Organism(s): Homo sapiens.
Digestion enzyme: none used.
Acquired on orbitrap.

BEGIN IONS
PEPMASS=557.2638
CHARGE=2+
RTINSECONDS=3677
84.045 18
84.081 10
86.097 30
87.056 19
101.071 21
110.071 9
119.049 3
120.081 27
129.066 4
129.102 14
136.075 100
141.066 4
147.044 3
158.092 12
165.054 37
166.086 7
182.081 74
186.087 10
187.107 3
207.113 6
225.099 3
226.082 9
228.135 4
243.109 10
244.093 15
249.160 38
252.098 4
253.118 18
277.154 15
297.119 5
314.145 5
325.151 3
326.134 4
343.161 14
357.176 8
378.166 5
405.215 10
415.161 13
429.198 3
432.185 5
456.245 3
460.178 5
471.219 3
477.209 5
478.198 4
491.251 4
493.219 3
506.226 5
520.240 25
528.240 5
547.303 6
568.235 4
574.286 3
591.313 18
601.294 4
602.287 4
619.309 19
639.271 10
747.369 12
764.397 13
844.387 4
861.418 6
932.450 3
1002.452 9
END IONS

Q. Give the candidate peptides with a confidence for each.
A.
1. YLQDVQNAY (prob. 0.99)

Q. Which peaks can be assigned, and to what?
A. 182.081 [y1], 253.118 [y2], 277.154 [b2], 405.215 [b3], 520.240 [b4], 619.309 [b5], 747.369 [b6], 861.418 [b7], 932.450 [b8], 477.209 [y4-18], 478.198 [y4-17], 601.294 [b5-18], 602.287 [b5-17], 844.387 [b7-17], 249.160 [a2], 591.313 [a5], 158.092 [internal-NA-28], 186.087 [internal-NA], 228.135 [internal-VQ], 243.109 [internal-QN], 244.093 [internal-QD], 314.145 [internal-QNA], 343.161 [internal-QDV], 357.176 [internal-LQD], 456.245 [internal-LQDV], 471.219 [internal-QDVQ], 84.045 [immonium Q-17], 86.097 [immonium L/I], 87.056 [immonium N], 101.071 [immonium Q], 136.075 [immonium Y]